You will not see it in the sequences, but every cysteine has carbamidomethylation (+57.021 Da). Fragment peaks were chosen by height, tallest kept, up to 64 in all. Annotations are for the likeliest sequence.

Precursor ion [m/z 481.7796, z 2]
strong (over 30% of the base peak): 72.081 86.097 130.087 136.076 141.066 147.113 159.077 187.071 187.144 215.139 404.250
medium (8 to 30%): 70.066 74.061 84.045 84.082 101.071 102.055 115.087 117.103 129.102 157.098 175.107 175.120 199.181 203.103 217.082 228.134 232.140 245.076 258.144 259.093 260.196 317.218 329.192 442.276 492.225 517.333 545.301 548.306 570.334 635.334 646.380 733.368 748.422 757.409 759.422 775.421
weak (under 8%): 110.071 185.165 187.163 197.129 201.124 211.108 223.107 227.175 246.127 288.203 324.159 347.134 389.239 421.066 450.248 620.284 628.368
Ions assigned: a_2 = 187.14, imm L/I = 86.10, imm V = 72.08, y_1 = 147.11, y_1-NH3 = 130.09, b_2 = 215.14, y_1-H2O = 129.10, y_7 = 748.42, y_6 = 635.33, imm K-NH3 = 84.08, imm Q-NH3 = 84.05, y_2-NH3 = 258.14, imm Q = 101.07, a_1 = 74.06, y_5 = 548.31, b_2-H2O = 197.13
Potential peptides:
* TLLSSSVQK [near certain]
Mods: none
Chemical formula: C41H75N11O15
Calculated monoisotopic mass: 961.5444 Da
Precursor mass error: +0.2 ppm
Matched intensity: 43%
Bonds covered: 4 of 8
Protein match: Eukaryotic translation initiation factor 4G1, isoform B (eIF4G1, A8DZ29)
Residues: 1484-1492

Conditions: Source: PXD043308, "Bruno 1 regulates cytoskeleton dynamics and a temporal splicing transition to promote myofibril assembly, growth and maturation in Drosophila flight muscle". The sample was sourced from Drosophila melanogaster. Conditions of this sample: material: flight muscle. Enzymatic digestion was performed using trypsin. The instrument was Q Exactive HF, and the fragmentation method was HCD.